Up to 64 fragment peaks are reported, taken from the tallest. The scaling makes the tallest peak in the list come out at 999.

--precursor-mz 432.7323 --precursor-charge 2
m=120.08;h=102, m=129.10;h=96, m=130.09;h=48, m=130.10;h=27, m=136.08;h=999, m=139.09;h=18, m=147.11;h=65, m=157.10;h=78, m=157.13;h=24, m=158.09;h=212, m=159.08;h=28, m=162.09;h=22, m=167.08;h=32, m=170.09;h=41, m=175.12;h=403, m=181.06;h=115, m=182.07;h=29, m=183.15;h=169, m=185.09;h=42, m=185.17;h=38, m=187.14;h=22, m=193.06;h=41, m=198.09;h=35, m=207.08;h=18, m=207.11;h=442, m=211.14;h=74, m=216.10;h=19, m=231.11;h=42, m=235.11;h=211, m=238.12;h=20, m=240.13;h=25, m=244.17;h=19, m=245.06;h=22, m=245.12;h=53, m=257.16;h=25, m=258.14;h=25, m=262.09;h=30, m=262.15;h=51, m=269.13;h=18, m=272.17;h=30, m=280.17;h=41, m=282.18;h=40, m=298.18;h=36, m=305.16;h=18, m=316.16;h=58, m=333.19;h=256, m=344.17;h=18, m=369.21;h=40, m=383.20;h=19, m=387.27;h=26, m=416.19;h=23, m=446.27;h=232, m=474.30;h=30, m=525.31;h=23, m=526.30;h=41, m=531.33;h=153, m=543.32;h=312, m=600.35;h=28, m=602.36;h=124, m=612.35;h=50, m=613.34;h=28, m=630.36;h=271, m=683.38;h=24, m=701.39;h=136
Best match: YASPIASR
Estimated confidence: near certain, 99%
Modified residues: none
Molecular formula: C38H61N11O12
Mass error: -0.1 ppm
Bonds covered: 7 of 7
Organism: Proteus mirabilis
Observed mass: 863.450 Da
Ion assignments: 136.08 imm. Y | 157.10 int. SP-CO | 158.09 y1-NH3 | 159.08 int. AS | 167.08 int. SP-H2O | 175.12 y1 | 183.15 int. PI-CO | 185.09 int. SP | 207.11 a2 | 211.14 int. PI | 235.11 b2 | 245.12 y2-NH3 | 262.15 y2 | 272.17 y5^2+ | 280.17 int. SPI-H2O | 282.18 int. PIA | 298.18 int. SPI | 316.16 y3-NH3 | 333.19 y3 | 369.21 int. ASPI | 446.27 y4 | 525.31 y5-H2O | 526.30 y5-NH3 | 543.32 y5 | 612.35 y6-H2O | 613.34 y6-NH3 | 630.36 y6 | 683.38 y7-H2O | 701.39 y7

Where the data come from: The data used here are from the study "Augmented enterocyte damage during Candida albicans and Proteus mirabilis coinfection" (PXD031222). The study's record names Candida albicans and Proteus mirabilis HI4320. The sample: strain: HI4320; medium: KBM cell culture medium; treatment: none (unconditioned medium); time: 5 h. Peptides were produced with trypsin as the protease. MS/MS acquired on Q Exactive HF.